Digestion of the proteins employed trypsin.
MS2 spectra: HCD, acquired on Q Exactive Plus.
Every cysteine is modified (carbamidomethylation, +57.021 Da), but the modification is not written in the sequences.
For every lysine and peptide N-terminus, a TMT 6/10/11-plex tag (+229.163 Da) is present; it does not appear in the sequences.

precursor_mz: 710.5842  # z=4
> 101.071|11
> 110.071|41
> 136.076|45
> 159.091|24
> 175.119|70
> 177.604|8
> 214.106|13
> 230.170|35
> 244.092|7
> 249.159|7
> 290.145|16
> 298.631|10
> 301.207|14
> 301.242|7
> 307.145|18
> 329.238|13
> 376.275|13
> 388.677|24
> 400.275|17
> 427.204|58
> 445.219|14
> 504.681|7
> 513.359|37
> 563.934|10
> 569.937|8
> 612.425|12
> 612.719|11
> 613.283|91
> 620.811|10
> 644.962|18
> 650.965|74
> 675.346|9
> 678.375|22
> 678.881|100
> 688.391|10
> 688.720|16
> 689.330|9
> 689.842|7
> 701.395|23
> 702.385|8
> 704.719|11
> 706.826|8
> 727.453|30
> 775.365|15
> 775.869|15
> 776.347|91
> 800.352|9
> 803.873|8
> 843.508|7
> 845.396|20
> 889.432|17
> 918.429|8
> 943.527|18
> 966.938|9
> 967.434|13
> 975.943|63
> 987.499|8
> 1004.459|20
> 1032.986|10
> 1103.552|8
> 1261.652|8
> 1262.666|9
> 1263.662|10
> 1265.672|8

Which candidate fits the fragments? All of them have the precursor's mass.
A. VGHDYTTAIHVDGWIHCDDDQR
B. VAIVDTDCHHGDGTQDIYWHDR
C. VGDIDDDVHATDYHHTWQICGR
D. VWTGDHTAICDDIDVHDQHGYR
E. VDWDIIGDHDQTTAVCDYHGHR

B (VAIVDTDCHHGDGTQDIYWHDR). The counts of b and y ions that match are 2 for A, 26 for B, 2 for C, 3 for D and 2 for E.

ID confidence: very high, 99%
Identified fragments:
101.071	imm(Q)
110.071	imm(H)
136.076	imm(Y)
159.091	imm(W)
175.119	y1
214.106	y3 2+
230.170	cleaved tag
244.092	internal QD
290.145	y2
298.631	y4-NH3 2+
301.242	a1
307.145	y4 2+
329.238	b1
388.677	y5 2+
400.275	b2
427.204	y3
445.219	y6 2+
513.359	b3
569.937	b14 3+
612.425	b4
613.283	y4
620.811	b9 2+
650.965	b16 3+
727.453	b5
775.365	b12 2+
775.869	b12 2+ isotope
776.347	y5
800.352	y13 2+
803.873	b13 2+
845.396	b14-H2O 2+
889.432	y6
918.429	b15 2+
943.527	b7
966.938	b16-H2O 2+
967.434	b16-NH3 2+
975.943	b16 2+
1004.459	y7
1103.552	b8